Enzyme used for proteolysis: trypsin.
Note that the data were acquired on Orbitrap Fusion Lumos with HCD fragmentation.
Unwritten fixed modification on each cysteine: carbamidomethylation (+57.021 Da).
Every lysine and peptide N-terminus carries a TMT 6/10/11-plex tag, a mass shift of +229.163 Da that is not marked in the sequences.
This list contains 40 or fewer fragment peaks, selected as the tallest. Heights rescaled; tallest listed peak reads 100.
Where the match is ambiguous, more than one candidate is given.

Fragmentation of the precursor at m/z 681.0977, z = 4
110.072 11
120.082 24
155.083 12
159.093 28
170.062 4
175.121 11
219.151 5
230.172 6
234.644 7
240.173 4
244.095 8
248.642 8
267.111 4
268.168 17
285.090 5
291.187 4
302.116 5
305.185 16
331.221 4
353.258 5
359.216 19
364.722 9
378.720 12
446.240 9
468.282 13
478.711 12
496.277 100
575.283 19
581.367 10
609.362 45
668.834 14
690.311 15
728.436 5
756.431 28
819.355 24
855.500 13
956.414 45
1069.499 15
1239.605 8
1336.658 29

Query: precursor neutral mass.
By the relation M = (m/z − 1.00728) × 4, M is 2720.362 Da.

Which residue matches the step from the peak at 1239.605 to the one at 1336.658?
The observed gap, 97.053, agrees with the residue mass of proline (P), 97.053.

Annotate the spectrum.
H immonium at 110.072; F immonium at 120.082; internal PG at 155.083; W immonium at 159.093; y1 at 175.121; whole tag at 230.172; internal DQ at 244.095; b2²⁺ at 248.642; internal HE at 267.111; internal PGL at 268.168; internal WD at 302.116; b3²⁺ at 305.185; a1 at 331.221; b1 at 359.216; b4²⁺ at 378.720; y4 at 446.240; a2 at 468.282; y8²⁺ at 478.711; b2 at 496.277; y5 at 575.283; a3 at 581.367; b3 at 609.362; y12²⁺ at 668.834; y6 at 690.311; a4 at 728.436; b4 at 756.431; y7 at 819.355; b5 at 855.500; y8 at 956.414; y9 at 1069.499; y11 at 1239.605; y12 at 1336.658

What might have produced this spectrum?
EHIFVWDQTPGLIHEDEAAER - 0.99

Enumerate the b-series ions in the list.
b1, b2, b3, b4 and b5.

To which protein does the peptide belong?
Molybdopterin molybdenumtransferase (Dhaf_2761, B8FWH4), residues 51 to 71.

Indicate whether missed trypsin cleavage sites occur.
No missed cleavages.